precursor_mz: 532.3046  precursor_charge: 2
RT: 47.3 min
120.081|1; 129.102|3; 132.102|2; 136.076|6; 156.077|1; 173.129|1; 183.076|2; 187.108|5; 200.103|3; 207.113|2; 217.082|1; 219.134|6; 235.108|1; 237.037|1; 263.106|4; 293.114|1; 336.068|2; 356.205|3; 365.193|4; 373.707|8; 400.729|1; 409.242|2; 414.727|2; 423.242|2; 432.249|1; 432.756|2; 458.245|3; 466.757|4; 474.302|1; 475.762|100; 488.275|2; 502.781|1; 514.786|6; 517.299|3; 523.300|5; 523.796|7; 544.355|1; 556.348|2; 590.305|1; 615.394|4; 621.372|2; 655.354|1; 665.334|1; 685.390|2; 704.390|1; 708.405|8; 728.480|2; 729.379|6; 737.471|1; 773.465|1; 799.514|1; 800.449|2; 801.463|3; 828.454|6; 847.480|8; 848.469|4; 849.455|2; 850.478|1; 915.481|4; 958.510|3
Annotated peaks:
120.081: immonium F
132.102: y1
183.076: b2-NH3
200.103: b2
219.134: y2
356.205: b3
365.193: b6-NH3 2+
373.707: b6 2+
414.727: b7-NH3 2+
423.242: b7 2+
432.756: y7 2+
458.245: b8-NH3 2+
466.757: b8 2+
474.302: y4
488.275: y8-NH3 2+
523.300: parent-H2O 2+
523.796: parent-NH3 2+
590.305: b5
621.372: y5
708.405: y6
729.379: b6-NH3
828.454: b7-NH3
847.480: y7-NH3
915.481: b8-NH3
Plausible peptides:
#1 AQRSFRVSI, 99%
Mods: none
Molecular formula: C46H78N16O13
Error: +1.1 ppm
Intensity explained: 34%
Protein match: Intermembrane lipid transfer protein VPS13C (VPS13C, Q709C8)
Position in protein: 1233-1241
Species: Homo sapiens
Order not shown by the fragments: A1-Q2

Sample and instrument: The biological material was derived from Homo sapiens. Sample conditions: extract: HLA-I bound peptides (immunoprecipitation). Note that the peptides were measured with no protease digestion. Mass spectrometer: Orbitrap Fusion Lumos. Fragmentation method: HCD.